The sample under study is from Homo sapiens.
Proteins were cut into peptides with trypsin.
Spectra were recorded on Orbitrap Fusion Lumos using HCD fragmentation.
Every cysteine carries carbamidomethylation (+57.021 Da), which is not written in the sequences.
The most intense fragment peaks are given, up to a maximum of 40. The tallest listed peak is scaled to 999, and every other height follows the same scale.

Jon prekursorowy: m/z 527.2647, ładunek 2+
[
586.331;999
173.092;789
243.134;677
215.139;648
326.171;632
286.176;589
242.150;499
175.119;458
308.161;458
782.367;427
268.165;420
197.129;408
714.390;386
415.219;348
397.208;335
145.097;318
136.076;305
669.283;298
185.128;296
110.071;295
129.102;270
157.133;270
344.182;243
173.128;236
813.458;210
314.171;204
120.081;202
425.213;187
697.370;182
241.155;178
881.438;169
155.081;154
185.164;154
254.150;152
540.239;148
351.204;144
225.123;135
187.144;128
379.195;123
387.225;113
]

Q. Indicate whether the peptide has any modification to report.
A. No, none.

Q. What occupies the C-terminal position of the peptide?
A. It is arginine (R).

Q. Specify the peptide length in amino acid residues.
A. 9 residues.

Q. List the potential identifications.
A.
1. ATVLEDSYR | confident

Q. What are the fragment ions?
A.
175.119: y1
425.213: y3
540.239: y4
669.283: y5
782.367: y6
881.438: y7
173.092: b2
155.081: b2-H2O
254.150: b3-H2O
145.097: a2
136.076: immonium Y

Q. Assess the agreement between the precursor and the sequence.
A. The calculated m/z comes out at 527.2642, for an error of +1.0 ppm.

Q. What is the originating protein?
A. E3 ubiquitin-protein ligase NEDD4 (NEDD4, P46934), residues 969 to 977.

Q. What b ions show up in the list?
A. b2.